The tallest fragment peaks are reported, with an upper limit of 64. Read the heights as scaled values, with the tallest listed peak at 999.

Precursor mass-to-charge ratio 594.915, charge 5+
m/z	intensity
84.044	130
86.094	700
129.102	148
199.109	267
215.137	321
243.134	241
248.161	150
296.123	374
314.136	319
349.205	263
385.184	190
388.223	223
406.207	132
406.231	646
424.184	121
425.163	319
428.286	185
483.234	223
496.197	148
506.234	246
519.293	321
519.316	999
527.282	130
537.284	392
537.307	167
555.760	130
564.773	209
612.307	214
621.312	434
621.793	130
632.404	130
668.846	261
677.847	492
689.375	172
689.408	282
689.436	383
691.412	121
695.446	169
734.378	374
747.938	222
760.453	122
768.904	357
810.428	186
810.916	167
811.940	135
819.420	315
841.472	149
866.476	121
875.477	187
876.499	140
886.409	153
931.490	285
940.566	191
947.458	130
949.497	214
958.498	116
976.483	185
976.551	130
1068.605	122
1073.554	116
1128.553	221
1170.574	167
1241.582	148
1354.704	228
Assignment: EIDKNDHLYILLSTLEPTDAGILGTTK
Chance of being right: 0.99
Lower-ranked matches: none found
Modified residues: none
Elemental formula: C132H216N32O45
Calculated mass: 2969.5597 Da
Cleavages seen: 14 of 26
From protein: Melanoma-associated antigen D2 (MAGED2, Q9UNF1)
Taxon: Homo sapiens
Measured neutral mass: 2969.539 Da
Residues whose order the peaks leave open: E1-I2, D3-L8, L12-E16, P17-T18, T26-K27
Peak identities:
- 84.04: imm E-H2O
- 86.09: imm L/I
- 129.10: y1-H2O+
- 199.11: internal PT
- 215.14: a2+
- 243.13: b2+
- 248.16: y2+
- 296.12: internal PTD-H2O
- 314.14: internal PTD
- 349.21: y3+
- 388.22: y4-H2O+
- 406.23: y4+
- 483.23: b8++
- 519.32: y5+
- 555.76: b9-H2O++
- 564.77: b9++
- 612.31: b10-H2O++
- 621.31: b10++
- 632.40: y6+
- 668.85: b11-H2O++
- 677.85: b11++
- 689.41: y7+
- 760.45: y8+
- 768.90: b13-H2O++
- 819.42: b14-H2O++
- 875.48: y9+
- 947.46: b8-H2O+
- 949.50: b16++
- 1128.55: b9+
- 1354.70: b11+

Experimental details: The sample was prepared from Homo sapiens. Shotgun proteome profiling of a human induced pluripotent stem cell line using a long monolithic silica C18 column without prefractionation. Replicate injections were measured to build a protein database; no experimental comparison is designed. Conditions of this sample: material: induced pluripotent stem cells; strain: 32R1-P32. Proteins were cut into peptides with trypsin. Instrument for these spectra: TripleTOF 5600.